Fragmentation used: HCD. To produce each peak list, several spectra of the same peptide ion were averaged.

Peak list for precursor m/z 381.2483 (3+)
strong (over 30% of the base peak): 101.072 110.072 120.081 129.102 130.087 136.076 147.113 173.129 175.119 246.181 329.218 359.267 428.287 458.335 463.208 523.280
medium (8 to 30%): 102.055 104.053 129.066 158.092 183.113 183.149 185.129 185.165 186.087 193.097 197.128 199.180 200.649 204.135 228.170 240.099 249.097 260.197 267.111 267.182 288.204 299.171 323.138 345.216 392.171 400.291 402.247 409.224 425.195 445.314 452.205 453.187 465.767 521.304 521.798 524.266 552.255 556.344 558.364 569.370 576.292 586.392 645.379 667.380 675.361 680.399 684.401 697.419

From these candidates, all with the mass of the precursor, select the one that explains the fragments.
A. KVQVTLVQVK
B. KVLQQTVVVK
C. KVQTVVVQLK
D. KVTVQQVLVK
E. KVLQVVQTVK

Option D: KVTVQQVLVK.

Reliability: 0.99
Interpreted peaks: 147.113 is y1, 246.181 is y2, 359.267 is y3, 458.335 is y4, 586.392 is y5, 228.170 is b2, 329.218 is b3, 428.287 is b4, 556.344 is b5, 684.401 is b6, 129.102 is y1-H2O, 130.087 is y1-NH3, 569.370 is y5-NH3, 697.419 is y6-NH3, 667.380 is b6-NH3, 400.291 is a4, 101.072 is immonium Q